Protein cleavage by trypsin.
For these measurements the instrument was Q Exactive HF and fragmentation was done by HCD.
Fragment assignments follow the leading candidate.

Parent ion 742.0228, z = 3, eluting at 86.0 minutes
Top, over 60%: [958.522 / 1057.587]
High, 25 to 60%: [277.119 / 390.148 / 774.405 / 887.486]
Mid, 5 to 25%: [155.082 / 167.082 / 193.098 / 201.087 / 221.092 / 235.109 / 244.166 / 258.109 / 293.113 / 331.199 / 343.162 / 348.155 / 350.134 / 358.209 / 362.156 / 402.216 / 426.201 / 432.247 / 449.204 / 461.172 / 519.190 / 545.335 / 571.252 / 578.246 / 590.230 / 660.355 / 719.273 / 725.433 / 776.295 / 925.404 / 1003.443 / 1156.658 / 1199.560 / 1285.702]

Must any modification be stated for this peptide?
Yes, the following: cyclisation to pyroglutamate on the N-terminus.

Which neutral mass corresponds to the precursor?
Mass (neutral) 2223.047 Da, computed as (m/z − 1.00728) × 3.

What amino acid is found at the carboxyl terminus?
Lysine, written K.

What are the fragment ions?
244.166 → y2 +PK
331.199 → y3 +S
432.247 → y4 +T
545.335 → y5 +L
660.355 → y6 +D
774.405 → y7 +N
887.486 → y8 +I
958.522 → y9 +A
1057.587 → y10 +V
1156.658 → y11 +V
1285.702 → y12 +E
390.148 → b3 +[Gln->pyro-Glu]-QMF
519.190 → b4 +E
590.230 → b5 +A
719.273 → b6 +E
776.295 → b7 +G
362.156 → a3
193.098 → internal GY-CO
201.087 → internal EA
221.092 → internal GY
258.109 → internal AEG
277.119 → internal FE
293.113 → internal YE
343.162 → internal IND
348.155 → internal FEA
350.134 → internal EGY
449.204 → internal GYEV

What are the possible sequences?
  [Gln->pyro-Glu]-QMFEAEGYEVVAINDLTSPK (confidence 0.99)

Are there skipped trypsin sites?
The peptide contains none.

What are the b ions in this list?
b3, b4, b5, b6 and b7.

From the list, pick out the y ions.
y2, y3, y4, y5, y6, y7, y8, y9, y10, y11 and y12.

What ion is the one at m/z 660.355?
m/z: 660.355 | Ion: y6 | Description: the last 6 residues (DLTSPK), charge 1+